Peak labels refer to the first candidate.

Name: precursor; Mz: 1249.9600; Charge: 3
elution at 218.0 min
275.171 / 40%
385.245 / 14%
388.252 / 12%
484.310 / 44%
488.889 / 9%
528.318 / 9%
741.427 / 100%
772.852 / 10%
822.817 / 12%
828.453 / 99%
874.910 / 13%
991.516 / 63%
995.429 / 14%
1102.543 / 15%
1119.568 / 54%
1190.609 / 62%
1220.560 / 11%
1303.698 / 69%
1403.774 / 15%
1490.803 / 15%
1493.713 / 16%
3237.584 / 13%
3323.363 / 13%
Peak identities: 275.171 y3 +AGK, 388.252 y4 +L, 741.427 y7 +PQQ, 828.453 y8 +S, 991.516 y9 +Y, 1119.568 y10 +Q, 1190.609 y11 +A, 1303.698 y12 +L, 385.245 b4, 484.310 b5 +V, 1493.713 b14, 1102.543 y10-NH3
Best hit: ASLLVSNQNGNMYTSSVYGSLASVLAQYSPQQLAGK selected as M+1 - 70%; or ASLLVSNQN(+0.98)GNMYTSSVYGSLASVLAQYSPQQLAGK - 10%
Precursor neutral mass: 3746.858 Da (M+1 peak)

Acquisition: The origin of the sample is Homo sapiens. Digestion of the proteins employed trypsin. Fragmentation method: HCD.